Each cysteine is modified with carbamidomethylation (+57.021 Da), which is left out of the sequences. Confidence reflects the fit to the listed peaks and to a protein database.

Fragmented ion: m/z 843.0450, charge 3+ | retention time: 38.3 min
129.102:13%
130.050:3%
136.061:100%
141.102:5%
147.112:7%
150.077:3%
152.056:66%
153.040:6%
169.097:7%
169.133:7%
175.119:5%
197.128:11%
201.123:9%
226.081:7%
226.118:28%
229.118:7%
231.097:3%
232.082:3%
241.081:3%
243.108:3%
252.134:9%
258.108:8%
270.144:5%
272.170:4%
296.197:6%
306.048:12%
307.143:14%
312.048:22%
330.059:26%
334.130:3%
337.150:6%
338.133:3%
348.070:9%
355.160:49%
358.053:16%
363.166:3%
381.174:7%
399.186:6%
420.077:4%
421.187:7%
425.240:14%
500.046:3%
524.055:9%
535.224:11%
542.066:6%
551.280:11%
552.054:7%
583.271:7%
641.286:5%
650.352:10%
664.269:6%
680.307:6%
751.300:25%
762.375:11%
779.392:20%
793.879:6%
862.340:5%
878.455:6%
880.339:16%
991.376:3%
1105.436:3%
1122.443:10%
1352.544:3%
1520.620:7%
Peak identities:
- 129.102: y1-H2O
- 147.112: y1
- 201.123: a2
- 229.118: b2
- 252.134: int. PAT-H2O
- 270.144: int. PAT
- 296.197: int. PVV
- 307.143: y2
- 337.150: int. EPQ-H2O
- 355.160: int. EPQ
- 399.186: int. EPAT
- 421.187: y3
- 425.240: int. EPVV
- 535.224: y4
- 551.280: int. PQEPV
- 583.271: b5
- 641.286: int. PATENQ
- 650.352: int. PQEPVV
- 664.269: y5
- 751.300: y6
- 762.375: b7-NH3
- 779.392: b7
- 862.340: y7-H2O
- 878.455: b8
- 880.339: y7
- 991.376: y8-NH3
- 1105.436: y9-NH3
- 1122.443: y9
- 1352.544: y11
- 1520.620: y13
Candidate: VEPQEPVVEPATENQESENNCK, confident
Mass error: -1.9 ppm
Bond coverage: 14 of 21
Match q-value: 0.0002
Precursor neutral mass: 2526.113 Da
Order taken from the database: V1-E2, P3-E5, P6-V7, P10-A11, T12-E13, N14-Q15

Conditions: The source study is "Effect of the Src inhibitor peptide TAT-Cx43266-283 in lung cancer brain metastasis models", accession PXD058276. Derived from Mus musculus. The study tests whether the Src inhibitor peptide TAT-Cx43266-283 acts against lung cancer brain metastasis, using cancer stem cells from the murine LLC lung cancer line in vitro and as intracranial implants in immunocompetent mice. Phosphoproteomics of cells or brain tumour tissue was used to find signalling pathways changed by the peptide. Experimental condition: extract: phosphopeptides (titanium dioxide enrichment). Protease used: trypsin. Data were collected on Q Exactive.